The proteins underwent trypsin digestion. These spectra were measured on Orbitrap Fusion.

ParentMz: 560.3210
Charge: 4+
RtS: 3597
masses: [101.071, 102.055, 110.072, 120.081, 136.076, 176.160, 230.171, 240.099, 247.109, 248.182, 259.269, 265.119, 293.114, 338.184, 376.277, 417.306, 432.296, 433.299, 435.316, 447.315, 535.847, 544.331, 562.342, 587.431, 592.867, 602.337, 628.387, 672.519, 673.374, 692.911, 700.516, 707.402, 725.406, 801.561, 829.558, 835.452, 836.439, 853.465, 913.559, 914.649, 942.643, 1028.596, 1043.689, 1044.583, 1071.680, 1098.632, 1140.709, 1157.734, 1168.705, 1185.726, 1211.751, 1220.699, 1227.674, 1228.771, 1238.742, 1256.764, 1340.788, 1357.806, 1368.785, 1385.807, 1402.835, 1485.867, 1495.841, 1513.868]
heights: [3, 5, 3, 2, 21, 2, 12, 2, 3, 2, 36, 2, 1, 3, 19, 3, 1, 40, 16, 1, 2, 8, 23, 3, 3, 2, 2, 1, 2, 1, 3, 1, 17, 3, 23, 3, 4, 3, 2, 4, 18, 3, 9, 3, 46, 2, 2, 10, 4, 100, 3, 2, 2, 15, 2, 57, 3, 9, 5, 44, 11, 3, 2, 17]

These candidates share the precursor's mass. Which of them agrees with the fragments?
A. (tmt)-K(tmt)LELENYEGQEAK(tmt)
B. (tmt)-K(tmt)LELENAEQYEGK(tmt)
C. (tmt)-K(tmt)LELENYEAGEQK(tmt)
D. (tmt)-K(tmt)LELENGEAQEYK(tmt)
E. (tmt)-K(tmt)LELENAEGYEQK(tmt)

Option B.

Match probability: 99%
Assignments: 376.277 -> y1, 433.299 -> y2, 562.342 -> y3, 725.406 -> y4, 853.465 -> y5, 587.431 -> b1, 700.516 -> b2, 829.558 -> b3, 942.643 -> b4, 1071.680 -> b5, 1185.726 -> b6, 1256.764 -> b7, 1385.807 -> b8, 1513.868 -> b9, 544.331 -> y3-H2O, 707.402 -> y4-H2O, 835.452 -> y5-H2O, 836.439 -> y5-NH3, 1168.705 -> b6-NH3, 1368.785 -> b8-NH3, 672.519 -> a2, 801.561 -> a3, 914.649 -> a4, 1043.689 -> a5, 1157.734 -> a6, 1228.771 -> a7, 1357.806 -> a8, 1485.867 -> a9, 265.119 -> internal-YE-CO, 293.114 -> internal-YE, 101.071 -> immonium Q, 102.055 -> immonium E, 136.076 -> immonium Y, 230.171 -> cleaved tag